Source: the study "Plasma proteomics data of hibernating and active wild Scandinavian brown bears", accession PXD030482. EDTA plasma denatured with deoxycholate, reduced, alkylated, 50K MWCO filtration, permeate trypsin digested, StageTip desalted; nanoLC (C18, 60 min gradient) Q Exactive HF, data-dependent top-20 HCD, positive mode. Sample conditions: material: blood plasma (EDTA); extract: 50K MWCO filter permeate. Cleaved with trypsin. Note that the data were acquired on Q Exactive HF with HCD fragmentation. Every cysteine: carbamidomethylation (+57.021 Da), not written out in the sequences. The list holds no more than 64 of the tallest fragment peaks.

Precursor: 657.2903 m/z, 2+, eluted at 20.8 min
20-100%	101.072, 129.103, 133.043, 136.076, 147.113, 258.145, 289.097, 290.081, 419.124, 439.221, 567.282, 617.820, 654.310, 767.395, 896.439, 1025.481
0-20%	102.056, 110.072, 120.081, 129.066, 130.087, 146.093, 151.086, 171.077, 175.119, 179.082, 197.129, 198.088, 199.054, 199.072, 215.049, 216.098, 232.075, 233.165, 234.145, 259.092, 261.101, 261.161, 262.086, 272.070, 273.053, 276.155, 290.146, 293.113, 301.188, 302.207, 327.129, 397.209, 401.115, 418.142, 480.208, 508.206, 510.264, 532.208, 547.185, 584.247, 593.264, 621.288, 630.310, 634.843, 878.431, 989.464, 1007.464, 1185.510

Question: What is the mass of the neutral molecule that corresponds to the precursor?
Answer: Take the m/z, subtract 1.00728, multiply what remains by 2, and you get 1312.566 Da.

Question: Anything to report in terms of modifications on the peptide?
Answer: Nope.

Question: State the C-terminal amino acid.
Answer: Lysine (K)

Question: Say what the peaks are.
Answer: {"654.310": "y6", "133.043": "immonium C(cam)", "767.395": "y7", "896.439": "y8", "1025.481": "y9", "129.103": "y1-18", "290.081": "internal-CE", "567.282": "y5", "419.124": "internal-CEE", "289.097": "b3", "439.221": "y3", "147.113": "y1", "136.076": "immonium Y", "101.072": "a2", "258.145": "y2-18", "262.086": "internal-CE-28", "878.431": "y8-18", "276.155": "y2", "130.087": "y1-17", "129.066": "b2", "198.088": "internal-SGA-18", "102.056": "immonium E", "293.113": "internal-YE", "1007.464": "y9-18", "261.101": "a3", "510.264": "y4", "593.264": "y10^2", "401.115": "internal-CEE-18", "272.070": "internal-CE-18", "584.247": "y10-18^2", "532.208": "internal-CEEI", "418.142": "b4", "232.075": "internal-AC", "216.098": "internal-SGA", "1185.510": "y10", "547.185": "b5", "259.092": "internal-EE"}

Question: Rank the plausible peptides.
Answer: GACEEISGAYEK
Probability: 99%
Not ruled out: none

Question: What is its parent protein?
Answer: Protein AMBP (AMBP, A0A452R8V9, Ursus americanus), residues 89 to 100 (not unique: other genes encoding it, 2).

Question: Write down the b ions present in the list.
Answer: b2, b3, b4 and b5.

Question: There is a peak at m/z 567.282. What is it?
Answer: Identity of m/z 567.282: y5 - the last 5 residues (GAYEK), charge 1+.